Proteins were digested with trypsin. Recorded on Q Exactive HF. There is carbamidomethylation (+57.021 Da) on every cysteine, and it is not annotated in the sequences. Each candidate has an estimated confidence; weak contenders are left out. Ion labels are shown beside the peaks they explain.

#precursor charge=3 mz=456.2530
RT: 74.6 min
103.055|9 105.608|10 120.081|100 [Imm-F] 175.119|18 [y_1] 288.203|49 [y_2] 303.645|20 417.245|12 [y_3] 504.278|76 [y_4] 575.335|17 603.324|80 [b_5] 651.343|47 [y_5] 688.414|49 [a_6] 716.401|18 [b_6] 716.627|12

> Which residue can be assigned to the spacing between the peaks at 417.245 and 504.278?
The interval measures 87.033 and matches serine (S), residue mass 87.032.

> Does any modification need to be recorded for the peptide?
No, none to report.

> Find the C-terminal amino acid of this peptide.
That is arginine (R).

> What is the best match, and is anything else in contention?
IREFGIFSELR
Posterior probability: 0.99

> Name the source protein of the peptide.
GMP synthase [glutamine-hydrolyzing] (guaA, Q8DU81), residues 27 to 37.

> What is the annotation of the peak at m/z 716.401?
mz=716.401; ion=b_6; description=the first 6 residues (IREFGI), charge 1+

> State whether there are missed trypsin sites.
1 skipped, after R2.